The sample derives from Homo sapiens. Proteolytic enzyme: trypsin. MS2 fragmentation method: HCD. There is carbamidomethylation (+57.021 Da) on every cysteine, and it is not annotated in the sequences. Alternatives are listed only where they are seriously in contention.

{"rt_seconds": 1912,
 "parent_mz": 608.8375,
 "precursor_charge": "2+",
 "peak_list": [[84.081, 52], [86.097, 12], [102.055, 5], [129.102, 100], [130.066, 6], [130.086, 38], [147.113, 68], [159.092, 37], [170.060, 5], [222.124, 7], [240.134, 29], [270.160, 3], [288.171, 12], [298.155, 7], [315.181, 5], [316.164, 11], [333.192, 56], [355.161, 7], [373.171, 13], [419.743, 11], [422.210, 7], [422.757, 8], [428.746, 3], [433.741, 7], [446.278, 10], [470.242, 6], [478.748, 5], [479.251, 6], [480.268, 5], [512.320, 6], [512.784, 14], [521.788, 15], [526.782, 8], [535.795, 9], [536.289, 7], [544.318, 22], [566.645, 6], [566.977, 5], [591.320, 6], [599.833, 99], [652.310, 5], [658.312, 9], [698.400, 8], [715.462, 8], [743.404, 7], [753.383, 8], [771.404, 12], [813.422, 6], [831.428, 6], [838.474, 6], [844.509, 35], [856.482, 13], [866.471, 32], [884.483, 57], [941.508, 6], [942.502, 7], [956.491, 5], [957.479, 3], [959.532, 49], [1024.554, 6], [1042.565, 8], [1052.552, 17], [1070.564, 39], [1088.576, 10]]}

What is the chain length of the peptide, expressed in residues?
Peptide length = 9 residues.

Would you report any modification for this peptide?
No reportable modification.

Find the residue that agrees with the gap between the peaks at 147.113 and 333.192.
The gap comes to 186.079. The residue that fits is tryptophan (W), residue mass 186.079.

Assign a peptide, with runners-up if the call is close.
- EKDERILWK - confident

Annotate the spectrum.
147.113 y1, 333.192 y2, 446.278 y3, 715.462 y5, 844.509 y6, 422.757 y6²⁺, 959.532 y7, 480.268 y7²⁺, 544.318 y8²⁺, 373.171 b3, 658.312 b5, 771.404 b6, 884.483 b7, 1070.564 b8, 129.102 y1-H2O, 130.086 y1-NH3, 315.181 y2-H2O, 316.164 y2-NH3, 942.502 y7-NH3, 240.134 b2-H2O, 355.161 b3-H2O, 753.383 b6-H2O, 866.471 b7-H2O, 433.741 b7-H2O²⁺, 1052.552 b8-H2O, 526.782 b8-H2O²⁺, 102.055 a1, 743.404 a6, 1042.565 a8, 599.833 precursor-H2O²⁺, 512.320 internal ERIL, 84.081 imm(K-NH3), 86.097 imm(L/I), 159.092 imm(W)

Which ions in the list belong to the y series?
y1, y2, y3, y5, y6, y7 and y8.

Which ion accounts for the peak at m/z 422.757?
mz=422.757; ion=y6²⁺; description=the last 6 residues (ERILWK), charge 2+